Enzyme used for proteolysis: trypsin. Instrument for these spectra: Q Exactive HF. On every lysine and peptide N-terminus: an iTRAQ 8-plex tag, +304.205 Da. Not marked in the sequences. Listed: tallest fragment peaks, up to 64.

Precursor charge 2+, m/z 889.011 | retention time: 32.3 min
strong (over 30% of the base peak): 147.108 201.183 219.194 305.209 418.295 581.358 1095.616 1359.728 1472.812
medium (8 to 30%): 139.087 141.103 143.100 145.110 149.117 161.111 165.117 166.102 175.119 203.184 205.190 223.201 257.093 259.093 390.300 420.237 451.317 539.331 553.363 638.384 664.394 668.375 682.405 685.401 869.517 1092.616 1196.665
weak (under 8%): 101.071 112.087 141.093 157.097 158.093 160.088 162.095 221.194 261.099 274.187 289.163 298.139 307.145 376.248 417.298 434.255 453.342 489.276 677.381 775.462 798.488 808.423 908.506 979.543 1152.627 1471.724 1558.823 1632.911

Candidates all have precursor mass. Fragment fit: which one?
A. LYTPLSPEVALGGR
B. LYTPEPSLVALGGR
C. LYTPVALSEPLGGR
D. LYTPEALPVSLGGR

D, LYTPEALPVSLGGR. Series b and y, matched ions: 8 for A, 10 for B, 8 for C and 15 for D.

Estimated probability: 0.99
Labelled peaks: 112.087 R-NH3 immonium; 158.093 y(1)-NH3+; 175.119 y(1)+; 289.163 y(3)+; 298.139 int. PEA; 390.300 a(1)+; 418.295 b(1)+; 489.276 y(5)+; 553.363 a(2)+; 581.358 b(2)+; 664.394 b(3)-H2O+; 668.375 y(7)-NH3+; 682.405 b(3)+; 685.401 y(7)+; 798.488 y(8)+; 869.517 y(9)+; 908.506 b(5)+; 979.543 b(6)+; 1092.616 b(7)+; 1095.616 y(11)+; 1196.665 y(12)+; 1359.728 y(13)+